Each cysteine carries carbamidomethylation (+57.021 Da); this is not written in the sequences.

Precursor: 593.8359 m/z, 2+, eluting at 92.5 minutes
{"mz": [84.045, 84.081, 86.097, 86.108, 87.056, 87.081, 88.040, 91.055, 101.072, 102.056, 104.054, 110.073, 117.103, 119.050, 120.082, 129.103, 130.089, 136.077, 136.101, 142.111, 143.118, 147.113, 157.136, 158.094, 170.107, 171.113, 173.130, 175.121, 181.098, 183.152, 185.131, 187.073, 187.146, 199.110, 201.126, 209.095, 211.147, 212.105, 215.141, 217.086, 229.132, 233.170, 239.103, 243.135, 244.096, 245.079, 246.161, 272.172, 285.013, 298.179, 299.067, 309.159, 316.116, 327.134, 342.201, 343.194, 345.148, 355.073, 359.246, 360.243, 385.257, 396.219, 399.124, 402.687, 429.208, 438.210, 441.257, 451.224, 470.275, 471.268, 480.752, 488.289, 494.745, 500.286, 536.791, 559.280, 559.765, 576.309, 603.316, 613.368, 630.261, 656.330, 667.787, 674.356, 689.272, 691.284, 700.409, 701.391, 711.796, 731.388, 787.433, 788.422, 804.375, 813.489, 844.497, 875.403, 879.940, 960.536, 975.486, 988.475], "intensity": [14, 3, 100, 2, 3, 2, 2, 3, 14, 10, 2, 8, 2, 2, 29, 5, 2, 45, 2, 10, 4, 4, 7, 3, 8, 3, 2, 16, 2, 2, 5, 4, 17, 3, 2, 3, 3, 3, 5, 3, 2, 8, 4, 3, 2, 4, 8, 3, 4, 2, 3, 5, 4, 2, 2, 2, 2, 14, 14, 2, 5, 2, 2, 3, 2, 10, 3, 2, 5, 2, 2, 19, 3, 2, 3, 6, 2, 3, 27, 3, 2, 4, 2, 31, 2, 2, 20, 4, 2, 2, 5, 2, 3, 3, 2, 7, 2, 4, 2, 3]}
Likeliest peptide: EPFISLDLPR
ID confidence: highly likely
Bonds covered: 8 of 9 | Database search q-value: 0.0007 | Protein match: Tyrosine-protein phosphatase non-receptor type 13 (PTPN13, Q12923) | Protein positions: 549-558 | Measured neutral mass: 1185.657 Da | Specificity: one end was not made by the enzyme
Peak identities: immonium L/I at 86.097 | immonium F at 120.082 | y6 at 700.409 | y1 at 175.121 | immonium E-H2O at 84.045 | a1 at 102.056 | y3 at 385.257 | y8 at 960.536 | b2-H2O at 209.095 | y1-NH3 at 158.094 | y2 at 272.172 | y7 at 813.489 | a2 at 199.110 | y5 at 613.368 | y4 at 500.286 | y5-H2O++ at 298.179 | immonium D at 88.040

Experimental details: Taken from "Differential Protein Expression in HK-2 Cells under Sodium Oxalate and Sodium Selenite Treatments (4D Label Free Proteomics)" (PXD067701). Sample from Homo sapiens. Proteins were cut into peptides with trypsin. For these measurements the instrument was Q Exactive and fragmentation was done by HCD.